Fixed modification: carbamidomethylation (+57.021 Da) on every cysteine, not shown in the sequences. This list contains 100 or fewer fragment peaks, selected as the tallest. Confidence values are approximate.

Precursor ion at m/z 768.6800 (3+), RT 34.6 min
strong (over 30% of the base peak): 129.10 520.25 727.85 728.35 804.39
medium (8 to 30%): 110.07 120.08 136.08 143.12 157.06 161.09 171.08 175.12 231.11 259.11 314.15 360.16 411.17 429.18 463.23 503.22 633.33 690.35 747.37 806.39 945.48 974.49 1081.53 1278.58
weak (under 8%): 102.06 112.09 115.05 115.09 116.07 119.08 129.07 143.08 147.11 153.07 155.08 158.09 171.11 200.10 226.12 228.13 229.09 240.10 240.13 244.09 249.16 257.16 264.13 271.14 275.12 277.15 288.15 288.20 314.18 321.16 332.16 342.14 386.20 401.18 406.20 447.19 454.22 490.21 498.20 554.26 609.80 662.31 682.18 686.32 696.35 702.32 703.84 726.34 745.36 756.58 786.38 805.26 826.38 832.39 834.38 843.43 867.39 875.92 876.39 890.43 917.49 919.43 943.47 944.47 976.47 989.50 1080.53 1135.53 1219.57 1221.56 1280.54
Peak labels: 175.12 = y1, 406.20 = y4, 463.23 = y5, 520.25 = y6, 633.33 = y7, 690.35 = y8, 747.37 = y9, 804.39 = y10, 917.49 = y11, 974.49 = y12, 1221.56 = y14, 1278.58 = y15, 703.84 = y16++, 171.08 = b1, 158.09 = y1-NH3, 332.16 = y3-NH3, 503.22 = y6-NH3, 786.38 = y10-H2O, 401.18 = b3-H2O, 143.08 = a1, 115.05 = internal-GG, 143.12 = internal-GI-CO, 171.11 = internal-GI, 228.13 = internal-GIG, 112.09 = R-NH3 immonium, 120.08 = F immonium
ID: (ac)-QFTSSSSMKGSCGIGGGIGGGSSR
Match confidence: high
Mods: acetylation on the N-terminus; Mass error: -3.8 ppm; Bond coverage: 14 of 23; Precursor neutral mass: 2303.018 Da

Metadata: Derived from Homo sapiens. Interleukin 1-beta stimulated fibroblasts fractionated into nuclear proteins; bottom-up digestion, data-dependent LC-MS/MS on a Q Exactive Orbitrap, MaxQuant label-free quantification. The sample: material: fibroblast cells; treatment: interleukin 1-beta; extract: nuclear protein fraction; method: data-dependent LC-MS/MS, Q Exactive, label-free. The protease here was trypsin. The fragmentation method was HCD.